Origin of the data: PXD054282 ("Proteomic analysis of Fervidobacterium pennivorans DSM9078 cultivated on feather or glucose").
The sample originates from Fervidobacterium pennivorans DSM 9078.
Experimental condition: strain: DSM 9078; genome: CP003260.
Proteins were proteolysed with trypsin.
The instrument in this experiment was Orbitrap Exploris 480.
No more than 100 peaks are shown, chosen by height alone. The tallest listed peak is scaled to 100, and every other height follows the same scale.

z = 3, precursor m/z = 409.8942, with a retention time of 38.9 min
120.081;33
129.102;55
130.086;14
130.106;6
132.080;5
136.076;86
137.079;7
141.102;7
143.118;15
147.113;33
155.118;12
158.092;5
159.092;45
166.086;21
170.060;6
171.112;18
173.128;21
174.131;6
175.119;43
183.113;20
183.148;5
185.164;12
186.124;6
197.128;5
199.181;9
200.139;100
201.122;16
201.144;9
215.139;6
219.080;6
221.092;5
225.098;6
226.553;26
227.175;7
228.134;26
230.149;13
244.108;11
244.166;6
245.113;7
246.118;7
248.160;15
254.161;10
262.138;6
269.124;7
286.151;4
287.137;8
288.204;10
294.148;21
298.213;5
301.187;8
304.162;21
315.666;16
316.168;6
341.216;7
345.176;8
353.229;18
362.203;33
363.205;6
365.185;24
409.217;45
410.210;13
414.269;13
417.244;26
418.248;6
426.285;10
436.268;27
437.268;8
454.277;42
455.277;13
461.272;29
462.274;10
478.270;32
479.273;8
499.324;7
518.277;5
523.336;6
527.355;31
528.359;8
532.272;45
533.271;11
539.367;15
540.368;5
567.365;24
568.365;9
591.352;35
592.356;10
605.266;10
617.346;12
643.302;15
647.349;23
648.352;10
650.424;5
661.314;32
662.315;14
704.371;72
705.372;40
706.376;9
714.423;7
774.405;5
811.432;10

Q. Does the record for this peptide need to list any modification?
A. None to report.

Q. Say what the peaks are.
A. 175.12 is y1+ +R; 304.16 is y2+ +E; 417.24 is y3+ +I; 532.27 is y4+ +D; 661.31 is y5+ +E; 774.41 is y6+ +L; 254.16 is b2+ +RP; 353.23 is b3+ +V; 454.28 is b4+ +T; 567.37 is b5+ +L; 811.43 is b7+ +ED; 158.09 is y1-NH3+; 286.15 is y2-H2O+; 287.14 is y2-NH3+; 643.30 is y5-H2O+; 436.27 is b4-H2O+; 518.28 is b9-H2O++; 426.29 is a4+; 539.37 is a5+; 418.25 is y3+ isotope; 437.27 is b4-H2O+ isotope; 455.28 is b4+ isotope; 533.27 is y4+ isotope; 540.37 is a5+ isotope; 568.37 is b5+ isotope; 662.32 is y5+ isotope

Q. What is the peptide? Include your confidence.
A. RPVTLEDIER
Confidence: almost certain
Apparently also in the isolation window: NLLLAM(ox)K (2+, m/z 409.74): 147.11 is y1+; 228.13 is b2+; 294.15 is y2+; 341.22 is b3+; 365.19 is y3+; 478.27 is y4+; 591.35 is y5+